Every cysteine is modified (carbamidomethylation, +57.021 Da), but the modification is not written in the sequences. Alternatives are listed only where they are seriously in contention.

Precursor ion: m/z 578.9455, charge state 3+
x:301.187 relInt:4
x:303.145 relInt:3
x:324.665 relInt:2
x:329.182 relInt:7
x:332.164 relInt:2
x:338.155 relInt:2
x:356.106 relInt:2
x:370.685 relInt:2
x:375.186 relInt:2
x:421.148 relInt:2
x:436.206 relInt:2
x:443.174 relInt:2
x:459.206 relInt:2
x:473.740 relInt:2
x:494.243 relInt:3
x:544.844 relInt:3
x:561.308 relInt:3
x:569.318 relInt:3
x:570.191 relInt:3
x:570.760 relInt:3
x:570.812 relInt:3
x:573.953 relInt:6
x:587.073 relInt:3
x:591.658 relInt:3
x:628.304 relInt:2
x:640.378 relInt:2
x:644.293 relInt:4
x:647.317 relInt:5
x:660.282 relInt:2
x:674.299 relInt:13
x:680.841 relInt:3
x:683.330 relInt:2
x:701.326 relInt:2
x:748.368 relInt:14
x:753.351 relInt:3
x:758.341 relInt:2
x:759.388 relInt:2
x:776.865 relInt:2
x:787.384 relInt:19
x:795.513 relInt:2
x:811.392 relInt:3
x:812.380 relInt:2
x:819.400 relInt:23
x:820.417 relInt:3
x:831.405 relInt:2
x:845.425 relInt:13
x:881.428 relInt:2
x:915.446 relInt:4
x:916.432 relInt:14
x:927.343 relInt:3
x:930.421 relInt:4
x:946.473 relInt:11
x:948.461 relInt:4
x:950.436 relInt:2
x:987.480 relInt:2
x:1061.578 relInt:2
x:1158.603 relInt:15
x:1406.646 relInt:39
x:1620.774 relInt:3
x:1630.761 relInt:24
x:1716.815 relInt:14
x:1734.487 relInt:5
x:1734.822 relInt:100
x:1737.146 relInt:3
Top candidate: NK(hib)TEDLEATSEHFK (0.55)
Neutral mass: 1733.815 Da
Peak assignments:
301.187  a2
329.182  b2
494.243  b8 2+
644.293  b11-NH3 2+
647.317  y5
674.299  b5
748.368  y6
759.388  a6
787.384  b6
819.400  y7
916.432  b7
930.421  y8-H2O
948.461  y8
987.480  b8
1406.646  y12
1620.774  y13
1734.822  precursor

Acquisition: The sample originates from Mus musculus. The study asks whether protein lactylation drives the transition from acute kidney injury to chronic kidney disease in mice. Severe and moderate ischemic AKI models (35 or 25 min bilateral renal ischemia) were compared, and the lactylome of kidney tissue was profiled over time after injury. The sample: material: kidney. Proteolytic enzyme: trypsin. MS used: timsTOF Pro. Peaks come from MaxQuant's processed lists, in which most multiply charged fragments are given as 1+.